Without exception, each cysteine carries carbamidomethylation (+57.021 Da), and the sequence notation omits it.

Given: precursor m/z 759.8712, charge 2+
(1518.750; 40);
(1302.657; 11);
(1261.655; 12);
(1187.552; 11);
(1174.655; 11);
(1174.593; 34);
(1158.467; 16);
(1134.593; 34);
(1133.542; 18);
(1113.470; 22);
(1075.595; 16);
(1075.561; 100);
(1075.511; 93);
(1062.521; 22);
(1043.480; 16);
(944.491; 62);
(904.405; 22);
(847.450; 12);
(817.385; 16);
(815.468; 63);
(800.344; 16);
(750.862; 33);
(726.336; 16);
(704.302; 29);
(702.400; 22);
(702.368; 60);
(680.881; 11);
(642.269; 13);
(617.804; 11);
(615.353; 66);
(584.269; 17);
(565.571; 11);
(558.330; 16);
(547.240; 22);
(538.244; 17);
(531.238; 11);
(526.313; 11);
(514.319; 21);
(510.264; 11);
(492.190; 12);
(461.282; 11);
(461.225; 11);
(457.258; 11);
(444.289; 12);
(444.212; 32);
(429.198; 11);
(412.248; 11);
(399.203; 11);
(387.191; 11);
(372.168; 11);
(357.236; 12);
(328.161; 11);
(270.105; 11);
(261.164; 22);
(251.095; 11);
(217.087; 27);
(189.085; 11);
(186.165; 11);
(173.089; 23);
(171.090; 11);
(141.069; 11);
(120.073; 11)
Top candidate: SEQVMEISGPTNVK - 0.99
Mods: none
Molecular formula: C63H107N17O24S
Calculated mass: 1517.7396 Da
Error: -7.7 ppm
Neutral mass: 1517.728 Da
Residues whose order the peaks leave open: S1-E2, T11-K14
Peaks accounted for:
ion	m/z
a2	189.085
b2	217.087
int. EISG	387.191
b4	444.212
y4	461.282
y5	558.330
y6	615.353
y7	702.368
b6	704.302
precursor-H2O^2	750.862
b7-NH3	800.344
y8	815.468
b7	817.385
b8	904.405
y9	944.491
y10	1075.561
y11	1174.593
y12	1302.657
precursor	1518.750

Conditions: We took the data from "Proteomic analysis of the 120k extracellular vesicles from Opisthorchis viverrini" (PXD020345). Sample origin: Opisthorchis viverrini. Conditions of this sample: material: 120k extracellular vesicles from adult worm excretory/secretory products; medium: RPMI 1640 with 1% glucose; extract: intravesicular cargo proteins (sonication release); fraction: gel slice 2. Protease used: trypsin. Note that the instrument was TripleTOF 6600.